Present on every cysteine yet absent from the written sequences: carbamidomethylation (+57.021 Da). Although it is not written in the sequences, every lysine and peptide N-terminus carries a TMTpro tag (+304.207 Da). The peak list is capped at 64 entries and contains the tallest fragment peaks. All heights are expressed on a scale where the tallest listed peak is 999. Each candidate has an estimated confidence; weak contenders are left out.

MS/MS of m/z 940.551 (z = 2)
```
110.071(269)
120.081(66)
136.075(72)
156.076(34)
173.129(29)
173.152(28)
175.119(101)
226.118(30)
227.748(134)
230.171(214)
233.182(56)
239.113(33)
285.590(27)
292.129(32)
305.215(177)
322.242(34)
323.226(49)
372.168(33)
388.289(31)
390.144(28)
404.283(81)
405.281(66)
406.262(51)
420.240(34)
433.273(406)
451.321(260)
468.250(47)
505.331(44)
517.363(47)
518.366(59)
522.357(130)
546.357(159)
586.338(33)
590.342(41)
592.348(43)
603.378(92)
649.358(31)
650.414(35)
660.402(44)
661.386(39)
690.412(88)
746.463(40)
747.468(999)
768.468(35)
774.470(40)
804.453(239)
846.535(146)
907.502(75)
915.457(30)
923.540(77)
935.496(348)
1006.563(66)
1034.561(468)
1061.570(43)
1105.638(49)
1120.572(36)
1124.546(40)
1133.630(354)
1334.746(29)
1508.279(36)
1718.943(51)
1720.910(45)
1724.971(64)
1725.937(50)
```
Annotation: 451.321 -> y1 | 522.357 -> y2 | 650.414 -> y3 | 747.468 -> y4 | 846.535 -> y5 | 1334.746 -> y10 | 433.273 -> b1 | 546.357 -> b2 | 603.378 -> b3 | 690.412 -> b4 | 804.453 -> b5 | 935.496 -> b6 | 1034.561 -> b7 | 1133.630 -> b8 | 505.331 -> y2-NH3 | 405.281 -> a1 | 518.366 -> a2 | 907.502 -> a6 | 1006.563 -> a7 | 1105.638 -> a8 | 226.118 -> internal PQ | 390.144 -> internal GSNM | 305.215 -> cleaved tag
Proposed peptides:
1. QLGSNMVVPQAK [0.99]
Modifications: only the fixed ones
Bonds covered: 11 of 11
Source protein: Zinc finger ZZ-type and EF-hand domain-containing protein 1 (ZZEF1, O43149)
Location: 1229-1240
Protein's organism: Homo sapiens
Neutral mass: 1879.087 Da
Residues whose order the peaks leave open: none

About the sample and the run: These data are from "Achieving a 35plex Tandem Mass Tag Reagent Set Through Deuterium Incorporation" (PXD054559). Sample species: Homo sapiens. Digested with trypsin. Fragmentation was done with HCD.